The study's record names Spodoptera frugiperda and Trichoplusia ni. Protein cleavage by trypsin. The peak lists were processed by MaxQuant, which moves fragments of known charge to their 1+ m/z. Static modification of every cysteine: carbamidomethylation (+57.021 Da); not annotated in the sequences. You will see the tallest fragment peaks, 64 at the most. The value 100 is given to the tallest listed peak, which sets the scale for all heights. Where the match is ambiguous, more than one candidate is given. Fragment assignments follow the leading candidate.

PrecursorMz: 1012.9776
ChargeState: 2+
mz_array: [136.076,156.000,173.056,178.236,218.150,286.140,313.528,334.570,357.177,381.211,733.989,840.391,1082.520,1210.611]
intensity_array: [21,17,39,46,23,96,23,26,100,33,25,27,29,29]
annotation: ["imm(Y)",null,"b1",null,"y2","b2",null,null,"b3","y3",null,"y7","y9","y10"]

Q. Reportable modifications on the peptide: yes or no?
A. Yes. Present: carbamylation on the N-terminus.

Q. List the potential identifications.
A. [Carbamyl]-ELAAEEEKLEAQMEYAK
Reliability: 90%
Runners-up: none

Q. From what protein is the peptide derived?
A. Hrp65 protein (LOC118265462, A0A9R0CYV3, Spodoptera frugiperda), residues 491 to 507 (other genes whose proteins hold it: 2).

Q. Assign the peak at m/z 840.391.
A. The peak at m/z 840.391 belongs to y7, i.e. the last 7 residues (AQMEYAK), charge 1+.